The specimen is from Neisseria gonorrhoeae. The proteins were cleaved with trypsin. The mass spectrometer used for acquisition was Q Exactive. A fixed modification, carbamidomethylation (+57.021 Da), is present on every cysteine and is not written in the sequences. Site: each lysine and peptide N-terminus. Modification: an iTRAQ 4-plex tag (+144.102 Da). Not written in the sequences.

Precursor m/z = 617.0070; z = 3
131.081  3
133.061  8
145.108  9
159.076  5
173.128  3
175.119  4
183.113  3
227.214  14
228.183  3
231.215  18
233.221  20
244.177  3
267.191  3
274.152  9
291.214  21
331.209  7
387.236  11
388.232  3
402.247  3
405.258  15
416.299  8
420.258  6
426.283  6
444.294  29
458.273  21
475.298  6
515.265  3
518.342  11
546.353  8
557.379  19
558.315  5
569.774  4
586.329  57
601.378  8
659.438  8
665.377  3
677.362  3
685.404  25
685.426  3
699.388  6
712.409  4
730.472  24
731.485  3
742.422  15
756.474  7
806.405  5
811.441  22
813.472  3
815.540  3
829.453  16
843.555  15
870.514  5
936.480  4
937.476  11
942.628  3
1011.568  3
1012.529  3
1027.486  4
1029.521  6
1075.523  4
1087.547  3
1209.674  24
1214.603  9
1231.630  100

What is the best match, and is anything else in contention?
1. VSIIQAGGANEM(ox)LNK, probability 0.99

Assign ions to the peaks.
291.214	y_1
405.258	y_2
518.342	y_3
665.377	y_4
244.177	b_1
331.209	b_2
444.294	b_3
557.379	b_4
756.474	b_6
870.514	b_8
388.232	y_2-NH3
601.378	y_4-CH4SO
1075.523	y_9-H2O
426.283	b_3-H2O
416.299	a_3
145.108	cleaved tag